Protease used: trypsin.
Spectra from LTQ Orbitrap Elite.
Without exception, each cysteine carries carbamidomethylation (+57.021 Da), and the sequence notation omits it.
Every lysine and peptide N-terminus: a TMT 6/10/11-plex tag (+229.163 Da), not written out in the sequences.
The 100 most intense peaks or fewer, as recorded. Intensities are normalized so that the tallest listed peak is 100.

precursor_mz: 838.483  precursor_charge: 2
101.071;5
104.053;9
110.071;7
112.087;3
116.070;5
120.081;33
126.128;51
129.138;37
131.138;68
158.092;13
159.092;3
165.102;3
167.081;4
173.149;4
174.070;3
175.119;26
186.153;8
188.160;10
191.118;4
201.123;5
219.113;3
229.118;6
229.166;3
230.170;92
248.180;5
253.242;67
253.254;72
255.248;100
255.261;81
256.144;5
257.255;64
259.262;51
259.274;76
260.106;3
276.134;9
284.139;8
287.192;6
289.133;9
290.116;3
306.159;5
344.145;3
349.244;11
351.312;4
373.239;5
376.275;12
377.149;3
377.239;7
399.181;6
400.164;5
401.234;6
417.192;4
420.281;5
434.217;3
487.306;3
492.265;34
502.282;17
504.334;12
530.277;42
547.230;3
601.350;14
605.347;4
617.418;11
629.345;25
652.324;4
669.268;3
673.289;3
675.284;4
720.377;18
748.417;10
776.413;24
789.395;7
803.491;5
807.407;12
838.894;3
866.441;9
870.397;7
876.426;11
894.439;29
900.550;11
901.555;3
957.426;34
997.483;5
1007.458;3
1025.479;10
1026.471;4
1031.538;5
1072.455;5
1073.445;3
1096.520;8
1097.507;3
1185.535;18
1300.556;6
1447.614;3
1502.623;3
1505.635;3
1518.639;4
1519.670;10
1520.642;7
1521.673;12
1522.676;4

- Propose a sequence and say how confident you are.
  GNEVFPWLQK 99%

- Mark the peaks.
  - imm(Q), 101.071
- imm(F), 120.081
- reporter ion, 126.128
- reporter ion, 129.138
- reporter ion, 131.138
- imm(W), 159.092
- tag ion, 230.170
- b1, 287.192
- a2, 373.239
- y1, 376.275
- b2, 401.234
- y2-NH3, 487.306
- a3, 502.282
- y2, 504.334
- b3, 530.277
- a4, 601.350
- y3, 617.418
- b4, 629.345
- a5, 748.417
- b5, 776.413
- y4, 803.491
- y5, 900.550
- y5 isotope, 901.555
Probable co-eluting peptide: FDIDSSMAFQMR, 2+, precursor 838.90. Ions: y1 175.119, y2 306.159, y3 434.217, b2 492.265, b3 605.347, y5 652.324, b4 720.377, b5 807.407, y7 870.397, b6 894.439, y8 957.426, b7 1025.479, y9 1072.455, b8 1096.520, y10 1185.535, y11 1300.556